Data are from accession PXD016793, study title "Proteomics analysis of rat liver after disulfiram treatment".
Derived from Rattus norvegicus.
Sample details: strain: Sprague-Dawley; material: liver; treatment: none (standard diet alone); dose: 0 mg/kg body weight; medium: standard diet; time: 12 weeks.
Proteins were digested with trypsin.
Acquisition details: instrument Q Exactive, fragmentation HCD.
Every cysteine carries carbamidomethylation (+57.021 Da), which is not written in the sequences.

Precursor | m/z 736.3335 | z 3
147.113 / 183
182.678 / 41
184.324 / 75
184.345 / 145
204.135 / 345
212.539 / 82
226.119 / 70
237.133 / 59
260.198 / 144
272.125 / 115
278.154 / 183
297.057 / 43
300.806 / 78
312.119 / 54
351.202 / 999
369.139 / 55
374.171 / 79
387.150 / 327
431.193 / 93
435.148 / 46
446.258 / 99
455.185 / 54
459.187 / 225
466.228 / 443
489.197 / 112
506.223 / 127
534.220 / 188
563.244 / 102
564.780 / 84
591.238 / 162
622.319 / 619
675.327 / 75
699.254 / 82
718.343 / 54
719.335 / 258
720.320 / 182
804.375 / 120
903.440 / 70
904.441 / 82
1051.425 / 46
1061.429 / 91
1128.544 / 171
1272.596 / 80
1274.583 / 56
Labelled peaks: 147.113 -> y1 | 260.198 -> y2 | 446.258 -> y4 | 675.327 -> y6 | 804.375 -> y7 | 903.440 -> y8 | 1128.544 -> y10 | 564.780 -> y10^2+ | 1272.596 -> y12 | 699.254 -> b6 | 459.187 -> b8-H2O^2+ | 1061.429 -> b10-H2O | 455.185 -> int. SEHT
Plausible peptides: {"ESEHTDVHGSPQVENDGELK": "probable"}
Molecular formula: C90H139N27O38 | Calculated mass: 2205.9774 Da | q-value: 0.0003 | Protein's organism: Rattus norvegicus